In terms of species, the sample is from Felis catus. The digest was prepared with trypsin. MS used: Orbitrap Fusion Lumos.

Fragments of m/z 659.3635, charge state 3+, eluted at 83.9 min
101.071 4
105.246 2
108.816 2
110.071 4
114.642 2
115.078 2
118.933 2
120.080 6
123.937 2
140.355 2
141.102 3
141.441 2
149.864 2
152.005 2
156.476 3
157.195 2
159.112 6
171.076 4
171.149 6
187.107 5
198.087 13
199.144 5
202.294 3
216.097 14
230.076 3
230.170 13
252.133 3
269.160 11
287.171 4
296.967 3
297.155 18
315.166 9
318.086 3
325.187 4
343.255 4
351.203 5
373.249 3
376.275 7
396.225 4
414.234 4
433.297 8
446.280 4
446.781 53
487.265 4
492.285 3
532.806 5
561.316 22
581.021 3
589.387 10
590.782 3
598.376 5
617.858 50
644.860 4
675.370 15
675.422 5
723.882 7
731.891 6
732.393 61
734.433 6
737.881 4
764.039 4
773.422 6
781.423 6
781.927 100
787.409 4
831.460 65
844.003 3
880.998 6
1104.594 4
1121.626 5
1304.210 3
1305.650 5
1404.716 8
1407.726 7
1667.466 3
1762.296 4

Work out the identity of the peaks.
781.93 y13++; 831.46 y14++; 732.39 y12++; 446.78 y6++; 617.86 y10++; 561.32 y9++; 297.16 b4-H2O; 675.37 y11++; 216.10 b3; 230.17 intact tag; 198.09 b3-H2O; 589.39 y4; 315.17 b4; 433.30 y2; 723.88 y12-NH3++; 376.28 y1; 881.00 y15++; 159.11 int SV-CO; 171.15 int VV-CO; 120.08 imm(F); 199.14 int VV; 187.11 int SV; 1121.63 y9; 532.81 y8++; 414.23 b5; 396.23 b5-H2O; 1104.59 y9-NH3; 287.17 a4; 101.07 a2; 373.25 y5++; 230.08 int ND

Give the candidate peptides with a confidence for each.
GASVVVNDLGGDFRGVGK[TMT6plex] (99%)

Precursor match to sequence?
Compared with the calculated m/z (659.3636), the error amounts to -0.2 ppm.

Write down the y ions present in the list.
y1, y2, y4, y5, y6, y8, y9, y10, y11, y12, y13, y14 and y15.